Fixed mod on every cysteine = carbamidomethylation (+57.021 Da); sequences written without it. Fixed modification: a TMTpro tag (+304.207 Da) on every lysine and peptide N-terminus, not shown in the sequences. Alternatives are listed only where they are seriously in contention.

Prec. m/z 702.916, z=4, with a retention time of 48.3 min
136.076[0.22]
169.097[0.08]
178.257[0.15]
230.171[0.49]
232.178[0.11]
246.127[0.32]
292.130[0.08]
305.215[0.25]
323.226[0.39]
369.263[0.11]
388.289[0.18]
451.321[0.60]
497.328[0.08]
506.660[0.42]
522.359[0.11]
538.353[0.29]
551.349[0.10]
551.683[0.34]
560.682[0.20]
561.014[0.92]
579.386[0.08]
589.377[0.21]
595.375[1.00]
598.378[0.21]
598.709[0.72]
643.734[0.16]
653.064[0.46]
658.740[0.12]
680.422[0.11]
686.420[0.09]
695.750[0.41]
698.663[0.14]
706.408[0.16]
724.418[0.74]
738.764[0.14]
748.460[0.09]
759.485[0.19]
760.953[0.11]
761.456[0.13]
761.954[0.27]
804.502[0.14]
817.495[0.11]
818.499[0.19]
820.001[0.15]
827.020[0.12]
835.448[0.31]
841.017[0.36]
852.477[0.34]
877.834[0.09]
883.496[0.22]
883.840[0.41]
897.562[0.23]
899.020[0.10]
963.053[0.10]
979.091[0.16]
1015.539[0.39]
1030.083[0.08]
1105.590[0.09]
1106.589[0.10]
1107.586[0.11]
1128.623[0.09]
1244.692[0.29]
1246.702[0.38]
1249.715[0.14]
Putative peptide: KSGKGFYIYQEGSK
How sure: very high, 99%
PTMs: only the fixed ones
Share of listed intensity explained: 56%
Protein match: Trifunctional enzyme subunit alpha, mitochondrial (Hadha, Q8BMS1)
Position in protein: 631-644
Observed mass: 2807.635 Da
Annotation:
ion	m/z
Y immonium	136.076
internal YQ	292.130
tag ion	305.215
b1++	369.263
y1	451.321
b6+++	506.660
y2	538.353
b7+++	561.014
y3	595.375
b8+++	598.709
b9+++	653.064
b10+++	695.750
prec-NH3++++	698.663
y4-H2O	706.408
y4	724.418
b11+++	738.764
b6++	759.485
y5-NH3	835.448
b7++	841.017
y5	852.477
b8++	897.562
b9++	979.091
y6	1015.539
y7	1128.623

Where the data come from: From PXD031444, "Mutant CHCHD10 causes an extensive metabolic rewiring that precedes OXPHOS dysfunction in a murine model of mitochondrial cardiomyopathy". Species of origin: Mus musculus. Experimental condition: material: heart. The protein sample was treated with trypsin for digestion. MS instrument: Orbitrap Fusion Lumos | fragmentation: HCD.